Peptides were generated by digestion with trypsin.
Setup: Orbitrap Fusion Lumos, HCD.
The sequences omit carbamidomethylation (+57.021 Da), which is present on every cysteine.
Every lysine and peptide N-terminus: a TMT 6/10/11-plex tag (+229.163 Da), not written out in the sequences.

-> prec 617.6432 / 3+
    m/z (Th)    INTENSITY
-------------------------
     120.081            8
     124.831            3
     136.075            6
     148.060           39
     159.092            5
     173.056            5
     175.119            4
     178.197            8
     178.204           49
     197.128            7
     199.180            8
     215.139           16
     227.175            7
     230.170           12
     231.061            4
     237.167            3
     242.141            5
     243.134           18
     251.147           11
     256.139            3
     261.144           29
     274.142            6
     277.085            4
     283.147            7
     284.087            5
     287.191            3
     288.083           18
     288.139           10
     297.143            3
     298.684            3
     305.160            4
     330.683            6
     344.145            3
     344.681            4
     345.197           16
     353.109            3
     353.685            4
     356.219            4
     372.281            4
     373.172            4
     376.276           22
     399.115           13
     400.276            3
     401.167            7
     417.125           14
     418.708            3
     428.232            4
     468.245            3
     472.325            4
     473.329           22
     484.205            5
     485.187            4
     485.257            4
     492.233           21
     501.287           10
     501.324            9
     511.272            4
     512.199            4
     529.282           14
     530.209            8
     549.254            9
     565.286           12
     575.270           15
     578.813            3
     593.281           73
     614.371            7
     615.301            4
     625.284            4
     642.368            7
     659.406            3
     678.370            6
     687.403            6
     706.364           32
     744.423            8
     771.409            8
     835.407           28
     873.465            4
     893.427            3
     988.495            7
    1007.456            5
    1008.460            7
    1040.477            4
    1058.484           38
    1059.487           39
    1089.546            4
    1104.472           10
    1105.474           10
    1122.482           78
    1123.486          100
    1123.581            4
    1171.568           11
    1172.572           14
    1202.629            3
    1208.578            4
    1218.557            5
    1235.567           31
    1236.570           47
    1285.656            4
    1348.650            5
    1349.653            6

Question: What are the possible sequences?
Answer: DM(ox)TLEGDDLILEIE
Estimated probability: 99%

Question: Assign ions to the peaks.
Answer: 148.060 is y(1); 261.144 is y(2); 345.197 is b(1); 492.233 is b(2); 593.281 is b(3); 706.364 is b(4); 835.407 is b(5); 1007.456 is b(7); 1122.482 is b(8); 1235.567 is b(9); 1348.650 is b(10); 243.134 is y(2)-H2O; 485.257 is y(4)-H2O; 428.232 is b(2)-CH4SO; 529.282 is b(3)-CH4SO; 575.270 is b(3)-H2O; 642.368 is b(4)-CH4SO; 771.409 is b(5)-CH4SO; 1058.484 is b(8)-CH4SO; 1104.472 is b(8)-H2O; 1171.568 is b(9)-CH4SO; 565.286 is a(3); 678.370 is a(4); 288.083 is internal GDD; 344.145 is internal DDL; 356.219 is internal ILE; 401.167 is internal GDDL; 417.125 is internal EGDD; 230.170 is tag ion; 1059.487 is b(8)-CH4SO isotope; 1105.474 is b(8)-H2O isotope; 1123.486 is b(8) isotope; 1172.572 is b(9)-CH4SO isotope; 1236.570 is b(9) isotope
Likely interfering peptide: GITWGEDTLM(ox)EYLENPK [z=4] - 376.276 is y(1); 400.276 is b(2); 473.329 is y(2); 501.324 is b(3); 687.403 is b(4); 744.423 is b(5); 873.465 is b(6); 988.495 is b(7); 1089.546 is b(8); 1202.629 is b(9); 1349.653 is b(10)